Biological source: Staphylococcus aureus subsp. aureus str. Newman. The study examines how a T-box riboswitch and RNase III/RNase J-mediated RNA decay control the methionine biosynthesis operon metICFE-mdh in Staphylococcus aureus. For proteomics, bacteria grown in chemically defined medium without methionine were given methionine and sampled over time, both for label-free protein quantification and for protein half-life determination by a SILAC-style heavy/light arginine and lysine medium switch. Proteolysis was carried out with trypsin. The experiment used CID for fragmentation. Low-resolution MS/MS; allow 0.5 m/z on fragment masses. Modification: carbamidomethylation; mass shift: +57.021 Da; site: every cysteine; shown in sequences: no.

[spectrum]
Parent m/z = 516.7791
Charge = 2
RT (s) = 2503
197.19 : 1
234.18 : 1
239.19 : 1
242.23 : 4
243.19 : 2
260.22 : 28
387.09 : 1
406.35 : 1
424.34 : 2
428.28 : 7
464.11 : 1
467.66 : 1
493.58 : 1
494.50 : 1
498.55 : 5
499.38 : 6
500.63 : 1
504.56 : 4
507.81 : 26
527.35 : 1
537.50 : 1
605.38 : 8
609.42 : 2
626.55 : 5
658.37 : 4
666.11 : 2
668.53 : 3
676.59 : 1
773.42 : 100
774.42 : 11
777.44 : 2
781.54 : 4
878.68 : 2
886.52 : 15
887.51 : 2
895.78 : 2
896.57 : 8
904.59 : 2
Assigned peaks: 242.23: y2-H2O, 260.22: y2, 428.28: b4, 499.38: a5, 507.81: precursor-H2O²⁺, 527.35: b5, 605.38: y5, 658.37: b6, 773.42: b7, 774.42: b7 M+1, 777.44: y7, 886.52: b8, 887.51: b8 M+1
Peptide candidates:
1) VRGDVMDLK, 99%
Calculated mass: 1031.5434 Da; Precursor mass error: +0.3 ppm; Intensity explained: 79%; Bonds covered: 6 of 8; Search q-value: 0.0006; From protein: L-lactate dehydrogenase 1 (ldh1, A6QDL6); Organism: Staphylococcus aureus; Observed mass: 1031.544 Da